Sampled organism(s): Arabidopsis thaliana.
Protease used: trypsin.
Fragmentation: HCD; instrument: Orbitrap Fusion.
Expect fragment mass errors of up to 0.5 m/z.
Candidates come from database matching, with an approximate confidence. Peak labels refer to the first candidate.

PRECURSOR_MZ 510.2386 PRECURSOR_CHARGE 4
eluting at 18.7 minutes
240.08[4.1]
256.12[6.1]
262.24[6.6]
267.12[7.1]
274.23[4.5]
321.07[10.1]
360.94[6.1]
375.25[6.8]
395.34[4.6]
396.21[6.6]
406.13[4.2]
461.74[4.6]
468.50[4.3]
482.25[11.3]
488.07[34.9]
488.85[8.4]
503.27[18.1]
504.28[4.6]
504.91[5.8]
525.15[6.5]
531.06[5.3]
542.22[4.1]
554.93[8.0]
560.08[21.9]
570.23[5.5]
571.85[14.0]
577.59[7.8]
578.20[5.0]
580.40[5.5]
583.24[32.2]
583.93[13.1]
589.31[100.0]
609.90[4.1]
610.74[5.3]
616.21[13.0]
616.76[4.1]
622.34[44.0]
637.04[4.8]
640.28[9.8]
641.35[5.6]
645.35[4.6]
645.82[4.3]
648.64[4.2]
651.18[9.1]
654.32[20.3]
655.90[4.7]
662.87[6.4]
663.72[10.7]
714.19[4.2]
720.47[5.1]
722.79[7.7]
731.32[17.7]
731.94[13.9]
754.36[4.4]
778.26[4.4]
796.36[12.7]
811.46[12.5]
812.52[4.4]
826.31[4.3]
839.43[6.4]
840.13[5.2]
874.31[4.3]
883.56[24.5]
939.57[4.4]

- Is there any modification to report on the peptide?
  None.

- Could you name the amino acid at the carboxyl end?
  R, that is, arginine.

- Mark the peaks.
  262.24,y2 +SR
375.25,y3 +I
503.27,y4 +Q
640.28,y5 +H
321.07,y5^2+
754.36,y6 +N
811.46,y7 +G
939.57,y8 +Q
662.87,y11^2+ +EQQ
731.32,y12^2+ +H
488.07,y12^3+
796.36,y13^2+ +E
839.43,y14^2+ +S
560.08,y14^3+
651.18,y17^3+ +SVS
274.23,b3 +SSV
714.19,b7
256.12,b3-H2O
589.31,y15^3+ or y10-H2O^2+
622.34,y16^3+ or b17^3+
504.28,y4 isotope
812.52,y7 isotope

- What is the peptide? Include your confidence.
  SSVSSEHEQQQGNHQISR
Estimated confidence: confident
Not ruled out: none close